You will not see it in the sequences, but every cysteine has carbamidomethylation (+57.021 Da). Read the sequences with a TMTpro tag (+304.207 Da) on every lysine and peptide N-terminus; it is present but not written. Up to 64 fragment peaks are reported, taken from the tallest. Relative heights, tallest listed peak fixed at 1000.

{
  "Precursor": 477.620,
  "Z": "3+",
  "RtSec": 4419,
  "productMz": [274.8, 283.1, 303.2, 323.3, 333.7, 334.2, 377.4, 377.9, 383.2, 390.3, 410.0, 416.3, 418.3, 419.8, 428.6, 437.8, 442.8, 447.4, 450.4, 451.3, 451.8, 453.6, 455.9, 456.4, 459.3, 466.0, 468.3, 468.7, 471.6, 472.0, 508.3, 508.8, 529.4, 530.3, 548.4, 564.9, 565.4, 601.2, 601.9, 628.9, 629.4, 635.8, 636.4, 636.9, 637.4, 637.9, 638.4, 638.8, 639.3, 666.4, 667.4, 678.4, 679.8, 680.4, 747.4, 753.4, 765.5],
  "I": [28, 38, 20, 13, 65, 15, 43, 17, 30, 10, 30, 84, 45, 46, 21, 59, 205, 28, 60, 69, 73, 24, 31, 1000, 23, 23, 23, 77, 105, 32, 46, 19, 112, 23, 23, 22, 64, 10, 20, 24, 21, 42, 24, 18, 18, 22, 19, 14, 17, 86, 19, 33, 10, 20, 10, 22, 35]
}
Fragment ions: 303.2 y2; 416.3 y3; 529.4 y4; 666.4 y5; 333.7 y5++; 753.4 y6; 377.4 y6++; 418.3 b1; 565.4 b2; 678.4 b3; 765.5 b4; 451.8 b5++; 508.3 b6++; 564.9 b7++; 628.9 b8++; 442.8 b5-H2O++; 471.6 prec-H2O+++; 530.3 y4 13C; 667.4 y5 13C
Rank 1: IM(ox)LSHLLQR 99%
Modified residues: oxidation on M2; Formula: C57[13C]7H112N16[15N]2O16S; Calculated monoisotopic mass: 1429.8400 Da; Cleavages seen: 8 of 8; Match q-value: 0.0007; Organism: Streptomyces formicae; Measured neutral mass: 1429.838 Da; Order not shown by the fragments: none

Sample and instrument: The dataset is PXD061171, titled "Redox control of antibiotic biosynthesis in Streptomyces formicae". Source species: Streptomyces formicae. Recorded for this sample: material: whole-cell biomass; medium: SFM agar; time: 5 days growth. Protein cleavage by trypsin. These are CID spectra acquired on Orbitrap Eclipse. Fragments were measured at unit resolution, so match them within 0.5 m/z.